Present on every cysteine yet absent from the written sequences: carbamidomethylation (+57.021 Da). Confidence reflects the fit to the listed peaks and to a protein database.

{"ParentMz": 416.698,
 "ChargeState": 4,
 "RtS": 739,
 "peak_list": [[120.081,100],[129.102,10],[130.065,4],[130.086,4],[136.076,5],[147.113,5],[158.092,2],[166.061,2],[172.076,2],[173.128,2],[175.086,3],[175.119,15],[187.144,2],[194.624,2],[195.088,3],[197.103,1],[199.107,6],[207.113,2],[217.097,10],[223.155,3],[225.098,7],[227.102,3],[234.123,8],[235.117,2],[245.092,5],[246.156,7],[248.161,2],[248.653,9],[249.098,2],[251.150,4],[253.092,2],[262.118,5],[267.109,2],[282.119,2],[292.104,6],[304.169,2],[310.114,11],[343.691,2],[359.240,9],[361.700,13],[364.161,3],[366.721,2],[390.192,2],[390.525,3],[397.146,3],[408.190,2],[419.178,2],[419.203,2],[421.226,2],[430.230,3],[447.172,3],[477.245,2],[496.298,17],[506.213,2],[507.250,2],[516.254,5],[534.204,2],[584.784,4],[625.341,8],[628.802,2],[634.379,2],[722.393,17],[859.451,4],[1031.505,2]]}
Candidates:
1. FNFSHGDHPEHLAR: 99%
Mods: none
Molecular formula: C74H102N24O21
Share of listed intensity explained: 80%
Cleavages seen: 11 of 13
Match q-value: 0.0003
Measured neutral mass: 1662.763 Da
Residues the ladder does not order: F1-N2, G6-D7
Peak identities: {"imm. F": 120.08, "y1-NH3": 158.09, "y1": 175.12, "internal-HG": 195.09, "internal-SH-CO": 197.10, "internal-PE-CO": 199.11, "internal-HL-CO": 223.16, "internal-SH": 225.10, "internal-PE": 227.10, "a2": 234.12, "internal-HP": 235.12, "b2-NH3": 245.09, "y2": 246.16, "y4^2": 248.65, "internal-EH-H2O": 249.10, "internal-HL": 251.15, "internal-DH": 253.09, "b2": 262.12, "internal-EH": 267.11, "internal-SHG": 282.12, "y5-H2O^2": 304.17, "internal-HGD": 310.11, "y3": 359.24, "y6^2": 361.70, "internal-HPE": 364.16, "y10^3": 390.19, "y10^3 isotope": 390.53, "internal-SHGD": 397.15, "y11^3": 419.20, "y7-H2O^2": 421.23, "y7^2": 430.23, "internal-HGDH": 447.17, "internal-PEHL": 477.25, "y4": 496.30, "y9-H2O^2": 507.25, "y9^2": 516.25, "y10^2": 584.78, "y5": 625.34, "y6": 722.39, "y7": 859.45, "y9": 1031.51}

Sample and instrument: Protein cleavage by trypsin. These are HCD spectra acquired on Q Exactive.